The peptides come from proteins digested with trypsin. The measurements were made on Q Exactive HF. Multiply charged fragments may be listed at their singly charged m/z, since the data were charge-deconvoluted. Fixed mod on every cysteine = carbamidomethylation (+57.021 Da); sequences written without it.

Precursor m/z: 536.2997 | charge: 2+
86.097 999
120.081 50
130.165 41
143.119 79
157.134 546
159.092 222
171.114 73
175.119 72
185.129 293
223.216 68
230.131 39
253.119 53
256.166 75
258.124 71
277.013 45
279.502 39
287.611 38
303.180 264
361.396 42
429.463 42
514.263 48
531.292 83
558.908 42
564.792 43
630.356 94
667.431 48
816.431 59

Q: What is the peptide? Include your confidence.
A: ALAWVLDQR (prob. 99%)

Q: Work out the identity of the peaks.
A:
y1 175.119
y2 303.180
y4 531.292
y5 630.356
y6 816.431
b2 185.129
b3 256.166
y4-NH3 514.263
a2 157.134
int. AW-CO 230.131
int. AW 258.124
L/I immonium 86.097
W immonium 159.092

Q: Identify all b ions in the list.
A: b2 and b3.

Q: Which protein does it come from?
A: Elongation factor 1 alpha-like protein (SMACR_06156, A0A8S8ZEB7), residues 208 to 216.

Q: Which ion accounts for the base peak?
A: Assignment for m/z 86.097: L/I immonium, i.e. the immonium ion of leucine or isoleucine.